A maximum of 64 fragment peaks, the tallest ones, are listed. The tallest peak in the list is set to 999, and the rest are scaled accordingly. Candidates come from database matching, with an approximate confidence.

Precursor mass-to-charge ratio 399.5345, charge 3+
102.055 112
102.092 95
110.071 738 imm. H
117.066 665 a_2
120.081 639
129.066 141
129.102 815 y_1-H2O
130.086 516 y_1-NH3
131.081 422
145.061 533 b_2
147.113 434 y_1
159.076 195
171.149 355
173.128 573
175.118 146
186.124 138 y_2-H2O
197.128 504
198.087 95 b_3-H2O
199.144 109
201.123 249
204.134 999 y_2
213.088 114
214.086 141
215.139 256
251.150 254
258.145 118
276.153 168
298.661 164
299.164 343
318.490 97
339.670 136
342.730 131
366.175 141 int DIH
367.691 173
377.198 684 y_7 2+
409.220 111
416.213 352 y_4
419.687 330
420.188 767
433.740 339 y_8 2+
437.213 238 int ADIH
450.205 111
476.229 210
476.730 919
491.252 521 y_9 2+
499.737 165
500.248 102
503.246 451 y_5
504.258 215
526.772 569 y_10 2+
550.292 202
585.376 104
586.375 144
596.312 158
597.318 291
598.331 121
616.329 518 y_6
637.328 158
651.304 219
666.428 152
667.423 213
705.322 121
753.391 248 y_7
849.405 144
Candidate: GSADIHLSPDGK, probable, 95%
Modified residues: none
Chemical formula: C50H81N15O19
Mass error: -1.4 ppm
Share of listed intensity explained: 46%
Cleavages seen: 9 of 11
Observed mass: 1195.582 Da

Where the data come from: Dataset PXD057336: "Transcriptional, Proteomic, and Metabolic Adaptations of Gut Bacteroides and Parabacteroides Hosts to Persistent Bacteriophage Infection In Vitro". The protein sample was treated with trypsin for digestion. MS/MS on Orbitrap Exploris 480, fragmentation by HCD.